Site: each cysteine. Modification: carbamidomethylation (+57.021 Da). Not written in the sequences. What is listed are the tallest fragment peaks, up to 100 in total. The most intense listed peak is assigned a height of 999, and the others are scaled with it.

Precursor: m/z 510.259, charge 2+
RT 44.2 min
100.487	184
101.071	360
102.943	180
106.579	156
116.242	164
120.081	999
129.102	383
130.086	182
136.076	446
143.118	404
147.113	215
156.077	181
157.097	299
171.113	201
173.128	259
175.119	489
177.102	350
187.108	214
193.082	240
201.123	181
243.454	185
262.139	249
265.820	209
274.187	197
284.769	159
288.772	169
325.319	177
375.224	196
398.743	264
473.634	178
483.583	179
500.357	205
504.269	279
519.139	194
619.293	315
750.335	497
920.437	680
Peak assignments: y1 +K (147.113); y2 +D (262.139); y3 +L (375.224); y4 +E (504.269); y5 +D (619.293); y6 +M (750.335); y8 +GL (920.437); b2 +VG (157.097); y1-NH3 (130.086); a2 (129.102)
Candidate: VGLMDELDK (confident, 99%)
Modifications: none; Backbone bonds with an ion: 8 of 8; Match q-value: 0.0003; Protein's organism: Mycobacterium tuberculosis; Observed mass: 1018.503 Da; Residues whose order the peaks leave open: none

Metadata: Organisms in this study: Homo sapiens and Mycobacterium tuberculosis H37Rv. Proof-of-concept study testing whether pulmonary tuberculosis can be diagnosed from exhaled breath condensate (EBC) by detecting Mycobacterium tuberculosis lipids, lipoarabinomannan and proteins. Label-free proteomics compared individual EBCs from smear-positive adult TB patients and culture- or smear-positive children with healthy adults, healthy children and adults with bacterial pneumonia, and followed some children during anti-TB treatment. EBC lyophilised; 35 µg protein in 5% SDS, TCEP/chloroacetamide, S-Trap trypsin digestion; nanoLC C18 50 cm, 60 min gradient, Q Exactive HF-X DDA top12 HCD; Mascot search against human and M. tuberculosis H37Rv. Sample details: material: exhaled breath condensate; extract: total protein, trypsin digest. Enzyme used for proteolysis: trypsin. The measurements were made on Q Exactive HF-X.